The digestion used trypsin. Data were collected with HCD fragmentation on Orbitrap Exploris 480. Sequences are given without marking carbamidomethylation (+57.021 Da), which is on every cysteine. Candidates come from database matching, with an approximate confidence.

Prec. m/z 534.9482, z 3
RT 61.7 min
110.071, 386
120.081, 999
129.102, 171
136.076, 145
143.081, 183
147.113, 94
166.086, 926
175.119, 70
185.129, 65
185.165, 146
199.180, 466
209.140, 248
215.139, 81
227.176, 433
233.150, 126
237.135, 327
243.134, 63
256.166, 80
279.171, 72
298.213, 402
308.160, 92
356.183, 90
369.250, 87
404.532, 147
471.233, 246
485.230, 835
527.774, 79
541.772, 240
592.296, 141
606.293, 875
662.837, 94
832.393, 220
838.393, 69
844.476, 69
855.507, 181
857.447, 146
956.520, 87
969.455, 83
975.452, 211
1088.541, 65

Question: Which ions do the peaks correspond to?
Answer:
- 166.086: y1+ +F
- 279.171: y2+ +L
- 237.135: b2+ +HV
- 832.393: b7+
- 969.455: b8+ +H
- 485.230: b8++
- 541.772: b9++ +I
- 606.293: b10++ +E
- 662.837: b11++ +I
- 356.183: b3-H2O+
- 209.140: a2+
- 199.180: int. IL-CO
- 215.139: int. IE-CO
- 227.176: int. IL
- 243.134: int. IE
- 110.071: H immonium
- 120.081: F immonium

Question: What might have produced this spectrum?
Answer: HVHLSEEHIEILF, probability 99%